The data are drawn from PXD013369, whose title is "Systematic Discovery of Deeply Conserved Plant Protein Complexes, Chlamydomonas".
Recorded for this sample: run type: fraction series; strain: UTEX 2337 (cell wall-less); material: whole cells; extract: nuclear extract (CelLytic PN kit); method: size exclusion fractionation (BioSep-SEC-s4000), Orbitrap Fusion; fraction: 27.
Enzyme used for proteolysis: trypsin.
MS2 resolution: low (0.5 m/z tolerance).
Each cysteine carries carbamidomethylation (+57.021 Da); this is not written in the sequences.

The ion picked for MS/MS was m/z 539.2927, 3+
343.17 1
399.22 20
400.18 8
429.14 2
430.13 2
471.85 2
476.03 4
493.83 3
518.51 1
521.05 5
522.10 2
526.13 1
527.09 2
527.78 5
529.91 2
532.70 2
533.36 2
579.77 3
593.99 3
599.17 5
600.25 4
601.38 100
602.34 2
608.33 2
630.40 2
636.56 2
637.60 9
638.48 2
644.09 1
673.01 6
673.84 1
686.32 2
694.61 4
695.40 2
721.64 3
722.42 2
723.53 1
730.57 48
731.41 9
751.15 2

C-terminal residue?
That is arginine (R).

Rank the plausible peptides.
GVDASSIVEKGDLVAR
Estimated confidence: 99%

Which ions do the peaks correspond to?
430.13,b5
579.77,b12^2
593.99,y11^2
637.60,y12^2
673.01,y13^2
730.57,y14^2

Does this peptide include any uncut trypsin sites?
Yes: after K10 (1 in all).

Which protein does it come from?
OCRE domain-containing protein (CHLRE_04g221350v5, A0A2K3DUA0), residues 454 to 469.